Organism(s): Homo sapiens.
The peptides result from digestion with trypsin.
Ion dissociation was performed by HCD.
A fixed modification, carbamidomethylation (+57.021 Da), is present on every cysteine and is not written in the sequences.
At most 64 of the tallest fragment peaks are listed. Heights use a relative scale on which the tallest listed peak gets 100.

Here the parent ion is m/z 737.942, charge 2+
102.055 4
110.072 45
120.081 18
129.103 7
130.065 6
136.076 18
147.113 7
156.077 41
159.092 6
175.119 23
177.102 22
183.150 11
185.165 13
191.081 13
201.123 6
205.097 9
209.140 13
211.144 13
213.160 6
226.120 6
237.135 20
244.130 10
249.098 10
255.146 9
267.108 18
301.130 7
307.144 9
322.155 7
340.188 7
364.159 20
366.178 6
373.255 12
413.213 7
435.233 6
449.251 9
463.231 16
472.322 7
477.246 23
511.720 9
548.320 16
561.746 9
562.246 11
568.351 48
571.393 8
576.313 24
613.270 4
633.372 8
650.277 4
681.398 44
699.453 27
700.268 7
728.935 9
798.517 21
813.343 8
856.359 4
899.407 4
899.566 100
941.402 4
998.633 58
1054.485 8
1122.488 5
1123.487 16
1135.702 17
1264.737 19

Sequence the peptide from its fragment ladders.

The precursor, m/z 737.942 with charge state 2+, has neutral mass 1473.869 Da.

Reading the y ions from the C-terminus, with water plus a proton (19.018) as the start:
y1 175.119: +156.101 = R
y3 373.255: +198.136 = a gap consistent with V + V
y4 472.322: +99.067 = V
y5 571.393: +99.071 = V
y6 699.453: +128.060 = Q
y7 798.517: +99.064 = V
y8 899.566: +101.049 = T
y9 998.633: +99.067 = V
y10 1135.702: +137.069 = H
y11 1264.737: +129.035 = E
From the last y ion up to MH+: 210.14 = tentatively L/I + P, order unknown

The b ions, taken from the N-terminus, build up from a proton (1.007):
b2 211.144: +210.137 = tentatively L/I + P, order unknown
b3 340.188: +129.044 = E
b4 477.246: +137.058 = H
b5 576.313: +99.067 = V

From these steps alone: <gap 210.137>EHVTVQVV<gap 198.136>R.

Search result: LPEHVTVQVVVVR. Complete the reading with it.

The gap of 210.137 is LP, calculated 210.137.
The gap of 198.136 is VV, calculated 198.137.
The whole peptide comes to 1473.867 Da, against 1473.869 measured.

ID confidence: 99%
Peak identities: y1 +R (175.12) | y3 +VV (373.26) | y4 +V (472.32) | y5 +V (571.39) | y6 +Q (699.45) | y7 +V (798.52) | y8 +T (899.57) | y9 +V (998.63) | y10 +H (1135.70) | y10 2+ (568.35) | y11 +E (1264.74) | y12 2+ +P (681.40) | b2 +LP (211.14) | b3 +E (340.19) | b4 +H (477.25) | b5 +V (576.31) | a2 (183.15) | a4 (449.25) | a5 (548.32) | prec-H2O 2+ (728.94) | internal VT (201.12) | internal HV-CO (209.14) | internal HV (237.14) | internal EH-H2O (249.10) | internal EH (267.11) | internal PEH (364.16) | internal EHV (366.18) | internal PEHV (463.23) | imm E (102.06) | imm H (110.07)